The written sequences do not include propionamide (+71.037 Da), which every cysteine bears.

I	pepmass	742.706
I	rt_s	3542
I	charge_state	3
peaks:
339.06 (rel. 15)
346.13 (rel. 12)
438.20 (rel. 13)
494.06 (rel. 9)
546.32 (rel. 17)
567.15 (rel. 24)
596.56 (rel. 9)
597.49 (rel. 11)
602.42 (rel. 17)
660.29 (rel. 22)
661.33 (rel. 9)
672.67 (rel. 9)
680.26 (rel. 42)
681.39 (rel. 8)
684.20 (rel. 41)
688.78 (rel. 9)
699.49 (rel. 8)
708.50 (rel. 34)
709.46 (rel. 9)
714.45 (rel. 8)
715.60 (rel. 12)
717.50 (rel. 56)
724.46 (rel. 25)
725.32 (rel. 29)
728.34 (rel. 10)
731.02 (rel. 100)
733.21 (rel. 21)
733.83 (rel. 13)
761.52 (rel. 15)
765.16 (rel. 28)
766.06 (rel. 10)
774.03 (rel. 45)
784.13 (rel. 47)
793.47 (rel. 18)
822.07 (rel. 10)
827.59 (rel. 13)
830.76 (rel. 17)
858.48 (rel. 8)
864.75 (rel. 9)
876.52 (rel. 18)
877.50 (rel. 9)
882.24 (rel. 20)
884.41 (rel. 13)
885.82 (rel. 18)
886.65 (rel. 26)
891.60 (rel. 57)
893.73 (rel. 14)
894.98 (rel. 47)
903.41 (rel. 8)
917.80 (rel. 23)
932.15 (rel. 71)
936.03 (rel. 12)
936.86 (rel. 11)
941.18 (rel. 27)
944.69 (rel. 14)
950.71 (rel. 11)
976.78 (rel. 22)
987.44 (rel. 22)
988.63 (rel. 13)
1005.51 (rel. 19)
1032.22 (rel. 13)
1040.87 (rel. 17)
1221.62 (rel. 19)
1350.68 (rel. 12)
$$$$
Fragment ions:
  339.06 b3
  346.13 y3
  438.20 b4
  546.32 y5
  567.15 b5
  602.42 b11-H2O 2+
  660.29 y6
  661.33 y6 M+1
  680.26 b6
  681.39 b6 M+1
  688.78 y12 2+
  708.50 y13-H2O 2+
  717.50 y13 2+
  724.46 b13-H2O 2+
  733.21 b13 2+
  761.52 y7
  774.03 y14 2+
  784.13 b14 2+
  793.47 b7
  830.76 y15 2+
  876.52 y8
  877.50 y8 M+1
  891.60 b16 2+
  894.98 y16 2+
  932.15 b17-H2O 2+
  941.18 b17 2+
  944.69 y17 2+
  976.78 b18 2+
  987.44 b9
  988.63 b9 M+1
  1005.51 y9
  1040.87 b19 2+
  1221.62 b11
  1350.68 b12
Top candidate: (pyro)-QVQVEIIGHSFEDTNTVAQK - firm
PTMs: cyclisation to pyroglutamate on the N-terminus
Formula: C97H152N26O34
Theoretical neutral mass: 2225.0964 Da
Matched intensity: 62%
Backbone bonds with an ion: 16 of 19
Neutral mass: 2225.096 Da
Order taken from the database: Q1-Q3, S10-F11

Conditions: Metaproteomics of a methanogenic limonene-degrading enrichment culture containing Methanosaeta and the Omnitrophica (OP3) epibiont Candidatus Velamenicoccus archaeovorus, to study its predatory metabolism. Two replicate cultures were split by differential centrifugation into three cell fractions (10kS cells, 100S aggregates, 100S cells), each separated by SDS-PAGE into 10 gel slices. The sample: run type: fraction series; organism: Methanosaeta and Candidatus Velamenicoccus archaeovorus (enrichment culture); material: cells; medium: methanogenic medium with limonene as carbon source; extract: 10 000 S pellet (10kS cells); fraction: gel slice 02. The digest was prepared with trypsin. MS2 spectra: CID, acquired on LTQ Orbitrap Velos. Fragment m/z values are accurate only to about 0.5.